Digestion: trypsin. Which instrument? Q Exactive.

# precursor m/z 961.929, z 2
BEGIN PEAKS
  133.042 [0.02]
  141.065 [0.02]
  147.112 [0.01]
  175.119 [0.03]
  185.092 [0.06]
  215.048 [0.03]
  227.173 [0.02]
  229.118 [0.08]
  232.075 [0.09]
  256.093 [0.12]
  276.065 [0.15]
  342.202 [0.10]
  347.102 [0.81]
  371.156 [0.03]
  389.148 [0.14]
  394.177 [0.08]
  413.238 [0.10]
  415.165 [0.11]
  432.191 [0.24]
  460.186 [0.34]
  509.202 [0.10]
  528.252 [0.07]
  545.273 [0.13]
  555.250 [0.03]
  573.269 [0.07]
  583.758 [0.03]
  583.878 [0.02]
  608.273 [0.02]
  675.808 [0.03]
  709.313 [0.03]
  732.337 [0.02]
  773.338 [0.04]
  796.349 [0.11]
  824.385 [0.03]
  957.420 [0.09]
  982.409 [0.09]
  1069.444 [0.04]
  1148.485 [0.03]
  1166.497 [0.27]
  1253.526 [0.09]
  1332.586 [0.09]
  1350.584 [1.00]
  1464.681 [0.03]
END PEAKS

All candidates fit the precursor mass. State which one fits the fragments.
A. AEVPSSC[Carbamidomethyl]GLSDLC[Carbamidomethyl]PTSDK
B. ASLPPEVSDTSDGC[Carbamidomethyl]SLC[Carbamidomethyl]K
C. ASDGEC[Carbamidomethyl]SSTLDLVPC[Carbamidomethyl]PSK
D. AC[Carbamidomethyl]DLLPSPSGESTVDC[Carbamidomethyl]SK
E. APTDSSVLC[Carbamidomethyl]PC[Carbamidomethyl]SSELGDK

D
Matched fragment ions of the b and y series: 1 for A, 1 for B, 2 for C, 17 for D and 1 for E.

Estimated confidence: 99%
What each peak is: {"imm. C(cam)": 133.042, "y1": 147.112, "int PS": 185.092, "int LL": 227.173, "int DL": 229.118, "b2": 232.075, "int C[Carbamidomethyl]D": 276.065, "int DLL": 342.202, "b3": 347.102, "int PSGE": 371.156, "int C[Carbamidomethyl]DL": 389.148, "y3": 394.177, "a4": 432.191, "b4": 460.186, "y4": 509.202, "a5": 545.273, "b5": 573.269, "y11²⁺": 583.758, "y5": 608.273, "y6": 709.313, "y14²⁺": 732.337, "y7": 796.349, "y9": 982.409, "y10": 1069.444, "y11-H2O": 1148.485, "y11": 1166.497, "y12": 1253.526, "y13": 1350.584}